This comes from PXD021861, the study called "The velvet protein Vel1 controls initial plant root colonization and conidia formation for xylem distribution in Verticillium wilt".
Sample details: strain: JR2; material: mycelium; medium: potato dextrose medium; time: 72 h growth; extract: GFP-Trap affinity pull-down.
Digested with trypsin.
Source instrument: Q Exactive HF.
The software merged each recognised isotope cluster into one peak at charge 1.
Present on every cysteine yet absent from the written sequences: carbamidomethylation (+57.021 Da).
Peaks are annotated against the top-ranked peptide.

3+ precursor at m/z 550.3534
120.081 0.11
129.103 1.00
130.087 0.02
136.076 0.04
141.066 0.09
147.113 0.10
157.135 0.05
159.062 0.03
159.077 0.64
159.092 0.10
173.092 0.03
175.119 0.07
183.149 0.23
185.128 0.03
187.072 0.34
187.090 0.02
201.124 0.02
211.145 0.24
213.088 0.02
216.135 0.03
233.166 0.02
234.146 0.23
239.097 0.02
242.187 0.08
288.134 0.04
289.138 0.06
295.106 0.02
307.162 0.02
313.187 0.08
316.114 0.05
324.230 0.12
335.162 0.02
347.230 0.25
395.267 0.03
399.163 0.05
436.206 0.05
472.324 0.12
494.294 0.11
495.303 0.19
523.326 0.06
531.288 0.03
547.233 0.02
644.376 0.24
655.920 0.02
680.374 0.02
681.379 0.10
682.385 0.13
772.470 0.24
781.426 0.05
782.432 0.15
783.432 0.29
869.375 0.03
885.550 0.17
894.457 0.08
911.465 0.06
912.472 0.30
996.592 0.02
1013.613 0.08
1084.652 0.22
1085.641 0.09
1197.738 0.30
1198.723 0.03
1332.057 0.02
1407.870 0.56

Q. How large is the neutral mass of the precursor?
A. Using (m/z − 1.00728) × 3, the mass is 1648.038 Da.

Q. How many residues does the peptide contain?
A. Residues: 15.

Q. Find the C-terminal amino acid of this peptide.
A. Arginine (R).

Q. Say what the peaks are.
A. 175.12: y(1), 472.32: y(4), 644.38: y(6), 772.47: y(7), 885.55: y(8), 1013.61: y(9), 1084.65: y(10), 1197.74: y(11), 655.92: y(12) 2+, 1407.87: y(13), 242.19: b(2), 996.59: y(9)-NH3, 313.19: internal-IAQ, 324.23: internal-PII, 395.27: internal-PIIA, 523.33: internal-PIIAQ

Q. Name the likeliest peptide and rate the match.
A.
#1 IKPIIAQLKGDLLAR (very high, 99%)

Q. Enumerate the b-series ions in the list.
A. b2.

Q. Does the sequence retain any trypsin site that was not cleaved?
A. Cleavage did not occur after K9; the total is 1.

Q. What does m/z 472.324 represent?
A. The identity of the m/z 472.324 peak is y(4): the last 4 residues (LLAR), charge 1+.